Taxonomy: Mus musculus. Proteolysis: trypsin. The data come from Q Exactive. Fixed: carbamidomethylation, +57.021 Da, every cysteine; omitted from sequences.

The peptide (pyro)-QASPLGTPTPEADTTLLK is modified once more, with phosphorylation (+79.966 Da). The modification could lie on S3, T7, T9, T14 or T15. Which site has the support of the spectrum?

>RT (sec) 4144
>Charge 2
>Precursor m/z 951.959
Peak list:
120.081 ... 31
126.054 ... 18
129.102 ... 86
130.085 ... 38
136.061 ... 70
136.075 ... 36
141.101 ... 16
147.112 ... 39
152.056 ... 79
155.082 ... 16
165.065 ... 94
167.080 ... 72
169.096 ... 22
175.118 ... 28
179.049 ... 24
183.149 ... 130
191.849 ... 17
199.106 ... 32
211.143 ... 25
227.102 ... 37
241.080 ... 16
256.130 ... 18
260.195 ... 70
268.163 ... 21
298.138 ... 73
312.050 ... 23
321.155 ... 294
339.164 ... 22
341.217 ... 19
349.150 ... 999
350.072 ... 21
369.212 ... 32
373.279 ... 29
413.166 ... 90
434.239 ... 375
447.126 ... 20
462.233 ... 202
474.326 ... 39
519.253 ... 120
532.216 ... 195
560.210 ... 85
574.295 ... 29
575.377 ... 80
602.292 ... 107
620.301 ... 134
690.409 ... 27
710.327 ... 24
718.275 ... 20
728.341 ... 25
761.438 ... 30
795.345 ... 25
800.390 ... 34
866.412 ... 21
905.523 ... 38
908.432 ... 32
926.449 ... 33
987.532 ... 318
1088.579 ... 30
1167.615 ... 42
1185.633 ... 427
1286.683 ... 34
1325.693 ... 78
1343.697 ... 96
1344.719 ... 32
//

Placement on S3 fits b5+ at 560.210, y12+ at 1286.683 and y13+ at 1343.697; placement on T7 does not. There is a fit between b5+ at 560.210, y11+ at 1185.633 and y13+ at 1343.697 and S3, and none between b5+ at 560.210, y11+ at 1185.633 and y13+ at 1343.697 and T9. S3 fits y9+ at 987.532, y11+ at 1185.633 and y13+ at 1343.697; the alternative, T14, fails to. Modification site S3, peptide (pyro)-QAS(ph)PLGTPTPEADTTLLK.

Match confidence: secure, 99%
Interpreted peaks: 147.112: y1+; 260.195: y2+; 373.279: y3+; 474.326: y4+; 575.377: y5+; 761.438: y7+; 987.532: y9+; 1088.579: y10+; 1185.633: y11+; 1286.683: y12+; 1343.697: y13+; 350.072: b3+; 447.126: b4+; 560.210: b5+; 718.275: b7+; 129.102: y1-H2O+; 130.085: y1-NH3+; 1167.615: y11-H2O+; 1325.693: y13-H2O+; 165.065: b2-H2O+; 349.150: b4-H3PO4+; 462.233: b5-H3PO4+; 519.253: b6-H3PO4+; 620.301: b7-H3PO4+; 155.082: a2+; 532.216: a5+; 183.149: int. PL-CO; 199.106: int. TP; 211.143: int. PL; 227.102: int. PE; 256.130: int. GTP; 268.163: int. PLG; 298.138: int. PEA; 369.212: int. PLGT; 413.166: int. PEAD